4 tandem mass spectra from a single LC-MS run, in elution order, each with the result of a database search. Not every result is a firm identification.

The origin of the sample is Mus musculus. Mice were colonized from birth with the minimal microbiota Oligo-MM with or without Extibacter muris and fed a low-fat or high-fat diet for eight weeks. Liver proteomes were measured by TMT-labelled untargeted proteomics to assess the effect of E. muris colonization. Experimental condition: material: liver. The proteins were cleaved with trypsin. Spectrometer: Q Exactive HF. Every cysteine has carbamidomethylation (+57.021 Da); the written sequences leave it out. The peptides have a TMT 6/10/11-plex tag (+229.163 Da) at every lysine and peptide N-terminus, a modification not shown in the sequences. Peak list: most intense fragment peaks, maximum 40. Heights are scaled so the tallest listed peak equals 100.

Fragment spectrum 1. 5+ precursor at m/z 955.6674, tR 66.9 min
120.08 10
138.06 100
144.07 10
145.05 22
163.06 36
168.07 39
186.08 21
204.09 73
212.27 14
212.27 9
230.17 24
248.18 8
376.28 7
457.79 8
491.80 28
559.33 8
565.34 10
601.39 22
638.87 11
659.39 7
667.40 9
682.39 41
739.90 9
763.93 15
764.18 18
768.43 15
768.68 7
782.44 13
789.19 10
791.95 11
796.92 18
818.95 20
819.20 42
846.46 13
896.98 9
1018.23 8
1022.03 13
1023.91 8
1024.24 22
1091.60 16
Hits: unknown
Precursor neutral mass: 4773.301 Da

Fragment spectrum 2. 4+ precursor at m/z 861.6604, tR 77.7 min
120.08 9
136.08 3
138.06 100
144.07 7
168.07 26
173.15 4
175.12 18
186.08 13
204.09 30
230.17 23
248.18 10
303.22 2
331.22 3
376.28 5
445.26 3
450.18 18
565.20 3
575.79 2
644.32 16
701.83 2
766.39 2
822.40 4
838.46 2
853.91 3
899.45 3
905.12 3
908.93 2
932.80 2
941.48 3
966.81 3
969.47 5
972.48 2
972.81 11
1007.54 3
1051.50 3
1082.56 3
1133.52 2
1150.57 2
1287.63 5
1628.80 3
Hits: no reliable match
Precursor neutral mass: 3442.612 Da

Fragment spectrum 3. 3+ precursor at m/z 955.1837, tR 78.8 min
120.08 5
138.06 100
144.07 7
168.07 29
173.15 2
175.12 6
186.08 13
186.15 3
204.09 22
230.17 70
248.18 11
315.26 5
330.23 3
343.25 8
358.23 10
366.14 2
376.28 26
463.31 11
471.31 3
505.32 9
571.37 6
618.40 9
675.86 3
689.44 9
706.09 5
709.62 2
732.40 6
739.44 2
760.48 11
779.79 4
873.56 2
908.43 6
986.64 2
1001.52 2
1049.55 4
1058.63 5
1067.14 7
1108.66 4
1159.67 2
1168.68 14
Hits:
1. N(+730.26)STKEEILAALEK (prob. 90%)
Precursor neutral mass: 2862.529 Da | Residues the ladder does not order: N1-E6
Peak identities:
mz,ion
138.06,HexNAc fragment
144.07,HexNAc fragment
168.07,HexNAc-2H2O
186.08,HexNAc-H2O
204.09,HexNAc
230.17,tag ion
366.14,HexHexNAc
376.28,y1
505.32,y2
618.40,y3
689.44,y4
760.48,y5
873.56,y6
986.64,y7
1067.14,Y0^2
1168.68,Y1^2

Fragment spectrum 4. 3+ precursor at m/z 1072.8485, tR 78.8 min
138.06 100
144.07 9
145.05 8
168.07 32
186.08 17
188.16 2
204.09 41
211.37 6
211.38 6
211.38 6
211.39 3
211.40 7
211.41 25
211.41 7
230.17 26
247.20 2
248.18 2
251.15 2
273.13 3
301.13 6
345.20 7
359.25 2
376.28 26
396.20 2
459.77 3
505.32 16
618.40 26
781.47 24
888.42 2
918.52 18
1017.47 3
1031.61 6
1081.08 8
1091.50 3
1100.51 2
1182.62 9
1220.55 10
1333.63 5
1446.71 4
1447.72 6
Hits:
1. DN(+1054.37)ATQEEILHYLEK as its M+1 isotope (prob. 90%)
Precursor neutral mass: 3215.524 Da (M+1 peak) | Residues the ladder does not order: N2-E6
Peak identities:
mz,ion
138.06,HexNAc fragment
144.07,HexNAc fragment
168.07,HexNAc-2H2O
186.08,HexNAc-H2O
204.09,HexNAc
230.17,tag ion
251.15,internal LH
273.13,internal HY-28
301.13,internal HY
345.20,b1
359.25,y1-17
376.28,y1
459.77,y5^2
505.32,y2
618.40,y3
781.47,y4
888.42,b6
918.52,y5
1017.47,b7
1031.61,y6
1081.08,Y0^2
1182.62,Y1^2